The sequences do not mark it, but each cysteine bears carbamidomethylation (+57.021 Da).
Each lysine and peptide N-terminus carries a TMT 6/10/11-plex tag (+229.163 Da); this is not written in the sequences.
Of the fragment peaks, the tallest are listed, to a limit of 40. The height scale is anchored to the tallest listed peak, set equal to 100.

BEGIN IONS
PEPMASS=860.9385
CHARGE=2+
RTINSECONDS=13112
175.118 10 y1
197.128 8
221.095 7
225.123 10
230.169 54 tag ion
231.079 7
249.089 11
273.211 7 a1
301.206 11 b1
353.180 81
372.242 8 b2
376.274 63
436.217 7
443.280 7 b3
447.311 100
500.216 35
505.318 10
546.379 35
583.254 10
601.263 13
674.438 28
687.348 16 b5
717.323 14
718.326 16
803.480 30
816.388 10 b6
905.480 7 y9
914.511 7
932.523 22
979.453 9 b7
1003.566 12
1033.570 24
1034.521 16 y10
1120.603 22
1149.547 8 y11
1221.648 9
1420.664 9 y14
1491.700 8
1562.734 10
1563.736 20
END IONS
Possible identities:
1) AAAEDEYAATGGPLR: 0.90
Modified residues: only the fixed ones
Theoretical neutral mass: 1719.8631 Da
Precursor error: -0.4 ppm
From protein: Pseudouridine synthase I TruA alpha/beta domain-containing protein (CHLRE_16g691900v5, A0A2K3CSL6)
Organism: Chlamydomonas reinhardtii
Precursor neutral mass: 1719.862 Da
Residues the ladder does not order: A8-L14

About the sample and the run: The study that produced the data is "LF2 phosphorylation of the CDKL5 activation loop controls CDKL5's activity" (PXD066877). Taxonomy: Chlamydomonas reinhardtii. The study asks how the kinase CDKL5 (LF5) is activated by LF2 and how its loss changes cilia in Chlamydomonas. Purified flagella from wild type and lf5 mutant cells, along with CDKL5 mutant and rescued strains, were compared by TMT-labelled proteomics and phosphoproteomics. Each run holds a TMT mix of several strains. Experimental condition: method: TMT 6-plex, Q Exactive Plus. The digestion used trypsin. Fragmentation was carried out by HCD.